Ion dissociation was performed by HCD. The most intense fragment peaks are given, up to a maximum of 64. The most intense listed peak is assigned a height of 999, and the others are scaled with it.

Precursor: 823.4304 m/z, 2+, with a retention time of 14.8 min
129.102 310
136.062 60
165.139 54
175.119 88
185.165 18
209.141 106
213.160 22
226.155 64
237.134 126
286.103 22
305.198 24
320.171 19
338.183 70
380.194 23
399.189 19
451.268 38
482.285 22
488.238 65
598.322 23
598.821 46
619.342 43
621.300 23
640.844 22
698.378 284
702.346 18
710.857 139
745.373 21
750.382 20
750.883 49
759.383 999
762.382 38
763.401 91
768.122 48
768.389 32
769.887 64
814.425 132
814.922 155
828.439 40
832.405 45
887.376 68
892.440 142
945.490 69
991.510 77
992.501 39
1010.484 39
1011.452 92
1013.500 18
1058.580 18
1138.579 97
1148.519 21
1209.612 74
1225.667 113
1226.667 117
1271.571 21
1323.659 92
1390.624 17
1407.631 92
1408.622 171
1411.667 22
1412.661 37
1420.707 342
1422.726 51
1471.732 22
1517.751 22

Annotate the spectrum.
y1 +R: 175.119
y4 +GIH: 482.285
y5 +H: 619.342
y7 +GS: 763.401
y8 +E: 892.440
y9 +V: 991.510
y10 +F: 1138.579
y11 +A: 1209.612
y12 +N: 1323.659
y13 +P: 1420.707
y13++: 710.857
y14 +P: 1517.751
y14++: 759.383
b2 +KP: 226.155
b14: 1471.732
y13-NH3++: 702.346
y14-H2O++: 750.382
b3-H2O: 305.198
b10-NH3: 1010.484
precursor-H2O++: 814.425
precursor-NH3++: 814.922
int. PPNA: 380.194

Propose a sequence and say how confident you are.
KPPNAFVEGSHGIHR - confident